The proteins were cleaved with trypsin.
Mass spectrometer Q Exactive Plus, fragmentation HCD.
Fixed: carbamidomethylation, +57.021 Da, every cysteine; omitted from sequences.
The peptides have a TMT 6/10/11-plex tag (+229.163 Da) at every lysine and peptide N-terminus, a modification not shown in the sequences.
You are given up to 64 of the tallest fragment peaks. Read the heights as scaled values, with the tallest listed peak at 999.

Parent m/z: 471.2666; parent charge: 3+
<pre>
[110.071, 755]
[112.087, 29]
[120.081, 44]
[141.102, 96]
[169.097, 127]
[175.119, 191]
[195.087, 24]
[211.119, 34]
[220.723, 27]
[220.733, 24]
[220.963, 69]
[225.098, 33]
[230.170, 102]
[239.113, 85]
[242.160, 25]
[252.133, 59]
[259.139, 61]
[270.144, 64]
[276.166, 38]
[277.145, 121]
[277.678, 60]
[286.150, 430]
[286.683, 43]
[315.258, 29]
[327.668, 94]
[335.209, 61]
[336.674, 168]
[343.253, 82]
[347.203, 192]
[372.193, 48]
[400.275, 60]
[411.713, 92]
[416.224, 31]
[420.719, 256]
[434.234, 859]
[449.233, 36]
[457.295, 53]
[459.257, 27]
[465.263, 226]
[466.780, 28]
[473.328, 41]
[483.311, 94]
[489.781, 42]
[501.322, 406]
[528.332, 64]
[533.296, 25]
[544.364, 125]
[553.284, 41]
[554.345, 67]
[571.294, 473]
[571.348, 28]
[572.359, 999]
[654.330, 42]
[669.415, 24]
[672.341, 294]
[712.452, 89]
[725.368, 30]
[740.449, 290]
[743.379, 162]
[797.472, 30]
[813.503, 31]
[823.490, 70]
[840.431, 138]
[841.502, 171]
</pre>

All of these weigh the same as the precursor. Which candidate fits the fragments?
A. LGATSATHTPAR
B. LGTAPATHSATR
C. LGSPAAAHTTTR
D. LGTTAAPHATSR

B, that is, LGTAPATHSATR. The b and y ion matches total 6 for A, 21 for B, 5 for C and 9 for D.

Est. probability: 0.99
Peak identities: 175.119 y1; 276.166 y2; 347.203 y3; 434.234 y4; 571.294 y5; 286.150 y5++; 672.341 y6; 336.674 y6++; 743.379 y7; 372.193 y7++; 840.431 y8; 420.719 y8++; 343.253 b1; 400.275 b2; 501.322 b3; 572.359 b4; 669.415 b5; 740.449 b6; 841.502 b7; 489.781 b8++; 533.296 b9++; 259.139 y2-NH3; 416.224 y4-H2O; 553.284 y5-H2O; 277.145 y5-H2O++; 654.330 y6-H2O; 327.668 y6-H2O++; 725.368 y7-H2O; 411.713 y8-H2O++; 483.311 b3-H2O; 554.345 b4-H2O; 823.490 b7-H2O; 315.258 a1; 473.328 a3; 544.364 a4; 712.452 a6; 813.503 a7; 465.263 precursor-H2O+++; 141.102 int AP-CO; 169.097 int AP; 211.119 int TH-CO; 225.098 int HS; 239.113 int TH; 252.133 int TAP-H2O; 270.144 int TAP; 110.071 H immonium; 112.087 R-NH3 immonium; 230.170 tag ion